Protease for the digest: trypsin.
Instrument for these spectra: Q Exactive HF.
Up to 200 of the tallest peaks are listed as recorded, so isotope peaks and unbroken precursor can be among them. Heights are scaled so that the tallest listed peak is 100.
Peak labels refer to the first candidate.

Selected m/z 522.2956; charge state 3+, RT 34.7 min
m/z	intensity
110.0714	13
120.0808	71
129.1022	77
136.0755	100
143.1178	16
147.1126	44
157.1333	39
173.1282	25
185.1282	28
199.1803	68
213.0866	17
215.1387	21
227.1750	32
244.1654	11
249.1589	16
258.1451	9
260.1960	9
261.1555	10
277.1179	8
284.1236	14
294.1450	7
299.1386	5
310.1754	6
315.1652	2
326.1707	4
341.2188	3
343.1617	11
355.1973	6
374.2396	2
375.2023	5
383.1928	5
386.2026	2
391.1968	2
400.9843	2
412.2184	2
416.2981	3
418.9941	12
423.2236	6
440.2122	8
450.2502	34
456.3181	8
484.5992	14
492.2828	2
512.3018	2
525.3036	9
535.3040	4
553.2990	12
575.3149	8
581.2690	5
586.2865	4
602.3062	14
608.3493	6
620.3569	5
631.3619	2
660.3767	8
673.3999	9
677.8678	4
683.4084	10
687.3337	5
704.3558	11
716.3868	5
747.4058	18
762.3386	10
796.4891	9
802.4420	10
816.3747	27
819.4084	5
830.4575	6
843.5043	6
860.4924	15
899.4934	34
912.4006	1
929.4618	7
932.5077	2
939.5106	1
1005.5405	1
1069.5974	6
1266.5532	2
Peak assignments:
* 147.1126 = y1
* 416.2981 = y3
* 673.3999 = y5
* 802.4420 = y6
* 899.4934 = y7
* 450.2502 = y7++
* 1069.5974 = y9
* 535.3040 = y9++
* 620.3569 = y11++
* 677.8678 = y12++
* 484.5992 = y13+++
* 326.1707 = b3
* 553.2990 = b6
* 129.1022 = y1-H2O
* 525.3036 = a6
Best candidate: LPDAVGIPEEQLRK
Posterior probability: 98%
Calculated monoisotopic mass: 1563.8621 Da
Mass error: +1.9 ppm
Explained intensity: 25%
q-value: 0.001
Residues whose order the peaks leave open: A4-V5, E10-Q11, L12-R13